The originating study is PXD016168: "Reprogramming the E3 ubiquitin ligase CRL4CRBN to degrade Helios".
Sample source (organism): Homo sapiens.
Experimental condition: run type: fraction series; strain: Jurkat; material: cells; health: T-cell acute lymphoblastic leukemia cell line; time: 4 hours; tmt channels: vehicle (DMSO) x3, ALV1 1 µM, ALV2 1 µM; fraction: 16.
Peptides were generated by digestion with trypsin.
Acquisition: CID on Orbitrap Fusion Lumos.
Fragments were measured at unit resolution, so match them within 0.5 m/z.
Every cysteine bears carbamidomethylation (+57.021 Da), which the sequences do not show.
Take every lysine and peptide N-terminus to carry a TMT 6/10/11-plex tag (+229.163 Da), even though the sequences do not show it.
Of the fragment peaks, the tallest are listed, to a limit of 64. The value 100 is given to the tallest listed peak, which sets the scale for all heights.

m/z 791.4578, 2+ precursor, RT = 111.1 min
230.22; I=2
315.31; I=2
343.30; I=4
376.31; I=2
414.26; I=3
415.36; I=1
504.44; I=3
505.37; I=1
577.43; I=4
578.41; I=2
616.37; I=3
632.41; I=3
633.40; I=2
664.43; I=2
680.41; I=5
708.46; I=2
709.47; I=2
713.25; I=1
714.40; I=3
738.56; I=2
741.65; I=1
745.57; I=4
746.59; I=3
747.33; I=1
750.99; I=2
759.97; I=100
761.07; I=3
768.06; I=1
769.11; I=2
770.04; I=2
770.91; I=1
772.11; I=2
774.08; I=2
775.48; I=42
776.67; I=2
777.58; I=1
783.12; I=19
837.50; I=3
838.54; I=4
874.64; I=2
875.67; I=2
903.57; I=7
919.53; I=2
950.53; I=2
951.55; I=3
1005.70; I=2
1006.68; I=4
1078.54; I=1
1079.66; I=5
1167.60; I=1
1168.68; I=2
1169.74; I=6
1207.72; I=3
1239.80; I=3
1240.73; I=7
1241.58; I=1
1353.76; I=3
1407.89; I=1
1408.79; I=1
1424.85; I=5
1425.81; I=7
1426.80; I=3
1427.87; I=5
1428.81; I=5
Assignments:
y1 +K: 376.31
y2 +Q: 504.44
y3 +Q: 632.41
y4 +L: 745.57
y5 +E: 874.64
y6 +M: 1005.70
y8 +AY: 1239.80
b1 +L: 343.30
b2 +A: 414.26
b3 +Y: 577.43
b4 +M: 708.46
b5 +E: 837.50
a4: 680.41
y2 13C: 505.37
Candidates, best first:
  LAYMELQQK | 90%
Modified residues: only the fixed ones
Molecular formula: C66[13C]8H122N14[15N]2O19S
Calculated monoisotopic mass: 1580.9002 Da
Precursor error: +0.5 ppm
Matched intensity: 13%
Bond coverage: 8 of 8
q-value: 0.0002
Protein's organism: Homo sapiens
Residues the ladder does not order: none